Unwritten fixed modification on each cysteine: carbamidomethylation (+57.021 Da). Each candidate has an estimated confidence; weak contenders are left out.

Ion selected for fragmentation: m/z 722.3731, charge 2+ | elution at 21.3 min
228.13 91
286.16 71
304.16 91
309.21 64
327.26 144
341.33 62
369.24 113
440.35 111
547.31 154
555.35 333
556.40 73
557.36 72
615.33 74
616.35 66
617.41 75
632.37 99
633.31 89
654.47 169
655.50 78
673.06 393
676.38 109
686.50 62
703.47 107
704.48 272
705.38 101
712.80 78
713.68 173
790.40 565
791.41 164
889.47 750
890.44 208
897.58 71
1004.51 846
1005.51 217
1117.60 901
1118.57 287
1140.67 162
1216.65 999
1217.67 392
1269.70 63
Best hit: VKVLDVNENEER
Confidence: near certain
Also possible: none in contention
Modifications: none
Formula: C60H102N18O23
Explained intensity: 86%
Bond coverage: 10 of 11
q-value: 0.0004
Source protein: Small ribosomal subunit protein bS1 homolog (ypfD, P38494)
Taxon: Bacillus subtilis
Peaks accounted for:
228.13,b2
286.16,y2-H2O
304.16,y2
309.21,b3-H2O
327.26,b3
440.35,b4
547.31,y4
555.35,b5
556.40,b5 M+1
654.47,b6
655.50,b6 M+1
673.06,y11 2+
676.38,y5
713.68,precursor-H2O 2+
790.40,y6
791.41,y6 M+1
889.47,y7
890.44,y7 M+1
897.58,b8
1004.51,y8
1005.51,y8 M+1
1117.60,y9
1118.57,y9 M+1
1140.67,b10
1216.65,y10
1217.67,y10 M+1
1269.70,b11

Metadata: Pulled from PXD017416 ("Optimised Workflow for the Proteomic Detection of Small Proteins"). The sample is from Bacillus subtilis subsp. subtilis str. 168. Conditions of this sample: strain: 168 trp+; material: cells (intracellular proteins); extract: Arg-C digest; method: LTQ Orbitrap Elite, CID. MS/MS fragmentation: CID. Fragments were measured at unit resolution, so match them within 0.5 m/z.